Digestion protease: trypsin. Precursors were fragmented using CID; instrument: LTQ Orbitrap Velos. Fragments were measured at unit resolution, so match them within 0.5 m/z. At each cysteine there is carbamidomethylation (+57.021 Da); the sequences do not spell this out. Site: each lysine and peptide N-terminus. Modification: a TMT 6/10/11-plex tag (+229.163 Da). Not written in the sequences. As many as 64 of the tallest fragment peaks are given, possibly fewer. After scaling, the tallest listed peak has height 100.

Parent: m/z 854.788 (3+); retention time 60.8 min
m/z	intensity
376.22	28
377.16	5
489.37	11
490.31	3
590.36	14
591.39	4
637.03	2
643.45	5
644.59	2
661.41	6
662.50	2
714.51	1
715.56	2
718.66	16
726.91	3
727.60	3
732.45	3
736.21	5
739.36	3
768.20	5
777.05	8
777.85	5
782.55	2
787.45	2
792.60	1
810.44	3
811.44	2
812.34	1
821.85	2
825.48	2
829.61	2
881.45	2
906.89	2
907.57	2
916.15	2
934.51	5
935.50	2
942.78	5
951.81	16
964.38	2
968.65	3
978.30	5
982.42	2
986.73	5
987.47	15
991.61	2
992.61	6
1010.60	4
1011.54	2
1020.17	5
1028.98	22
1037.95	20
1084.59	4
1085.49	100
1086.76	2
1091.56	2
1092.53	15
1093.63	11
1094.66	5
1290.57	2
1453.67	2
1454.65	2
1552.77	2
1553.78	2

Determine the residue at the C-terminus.
The residue is lysine (K).

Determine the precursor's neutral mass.
It is 2561.342 Da, since (m/z − 1.00728) × 3 gives that value.

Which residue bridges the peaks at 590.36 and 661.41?
gap=71.05; residue=alanine (A); residue mass=71.04

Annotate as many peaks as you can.
b18-18^2+ at 1085.49, y1 at 376.22, b17-18^2+ or b17-17^2+ at 1028.98, b17^2+ at 1037.95, b15^2+ at 951.81, b11-18^2+ at 718.66, b8 at 1092.53, b16^2+ at 987.47, y3 at 590.36, b8 13C at 1093.63, y2 at 489.37, b12^2+ at 777.05, y7-18 at 992.61, y4 at 661.41, y1 13C at 377.16, b6 at 934.51, y4-18 at 643.45, y3 13C at 591.39, y7 at 1010.60, y2 13C at 490.31, y11-18^2+ at 726.91, y5 at 732.45, b14^2+ at 916.15, y8-18 at 1091.56, b11 at 1453.67, b12 at 1552.77, b5 at 787.45, b7 at 991.61, b6 13C at 935.50, b11 13C at 1454.65, y4 13C at 662.50, y7 13C at 1011.54, y4-18 13C at 644.59

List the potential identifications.
SVQQDFGTPTYVYDAATLK - 0.99

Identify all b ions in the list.
b5, b6, b7, b8, b11, b12, b14, b15, b16 and b17.

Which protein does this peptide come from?
Diaminopimelate decarboxylase (PCAL00307_LOCUS20998, A0A7S4A701), residues 69 to 87 (not unique: other genes encoding it, 1).

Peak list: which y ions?
y1, y2, y3, y4, y5 and y7.

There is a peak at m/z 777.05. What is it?
m/z 777.05 = b12^2+; the first 12 residues (SVQQDFGTPTYV), charge 2+.